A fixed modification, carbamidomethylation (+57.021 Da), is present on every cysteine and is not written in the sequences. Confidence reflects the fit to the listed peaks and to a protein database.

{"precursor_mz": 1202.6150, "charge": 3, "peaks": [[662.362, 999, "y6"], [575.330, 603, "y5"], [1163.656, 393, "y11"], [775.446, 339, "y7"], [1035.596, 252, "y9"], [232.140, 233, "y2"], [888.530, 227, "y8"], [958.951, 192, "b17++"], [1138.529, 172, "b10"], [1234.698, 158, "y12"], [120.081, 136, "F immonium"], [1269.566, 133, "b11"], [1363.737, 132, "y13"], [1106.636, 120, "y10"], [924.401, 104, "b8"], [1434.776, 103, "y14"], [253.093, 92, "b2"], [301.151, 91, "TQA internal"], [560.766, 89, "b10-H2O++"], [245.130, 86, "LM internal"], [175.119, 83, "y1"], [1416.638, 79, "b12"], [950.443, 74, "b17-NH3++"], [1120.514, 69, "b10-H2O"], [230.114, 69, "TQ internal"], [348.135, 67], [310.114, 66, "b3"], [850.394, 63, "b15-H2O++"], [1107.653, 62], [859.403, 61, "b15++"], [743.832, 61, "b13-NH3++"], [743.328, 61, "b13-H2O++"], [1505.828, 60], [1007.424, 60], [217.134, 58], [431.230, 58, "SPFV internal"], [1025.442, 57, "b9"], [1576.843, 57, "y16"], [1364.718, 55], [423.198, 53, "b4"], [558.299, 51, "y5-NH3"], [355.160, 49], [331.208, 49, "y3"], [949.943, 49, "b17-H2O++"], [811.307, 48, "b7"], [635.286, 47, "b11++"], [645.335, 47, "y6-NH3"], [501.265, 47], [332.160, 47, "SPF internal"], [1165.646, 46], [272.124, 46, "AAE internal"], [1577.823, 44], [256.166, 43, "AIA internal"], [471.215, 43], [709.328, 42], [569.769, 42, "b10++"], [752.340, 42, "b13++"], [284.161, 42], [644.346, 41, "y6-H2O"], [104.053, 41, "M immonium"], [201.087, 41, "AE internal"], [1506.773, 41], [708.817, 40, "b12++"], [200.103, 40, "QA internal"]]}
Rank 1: DHGINCNLTLMFSLTQAIAAAEAGAFLISPFVGR, probability 0.99
Chemical formula: C161H253N43O47S2 | Matched intensity: 90% | Bonds covered: 26 of 33 | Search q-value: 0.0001 | Taxon: Neurospora crassa | Stretches of unproven order: D1-H2, N5-N7, L14-T15, Q16-A17, P30-F31

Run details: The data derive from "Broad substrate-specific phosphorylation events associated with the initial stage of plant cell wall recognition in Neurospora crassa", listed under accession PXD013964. The sample comes from Neurospora crassa. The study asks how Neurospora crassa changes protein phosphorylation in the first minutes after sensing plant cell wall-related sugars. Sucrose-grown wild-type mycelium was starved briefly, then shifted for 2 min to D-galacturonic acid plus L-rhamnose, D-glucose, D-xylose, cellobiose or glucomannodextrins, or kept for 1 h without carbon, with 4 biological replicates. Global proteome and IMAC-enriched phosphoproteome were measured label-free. Conditions of this sample: strain: FGSC 2489; genotype: wild type; medium: Vogel's salts, pre-grown on 2% sucrose; treatment: glucomannodextrins; dose: 2 mM; time: 2 minute. Proteins were proteolysed with trypsin. MS/MS acquired on Q Exactive.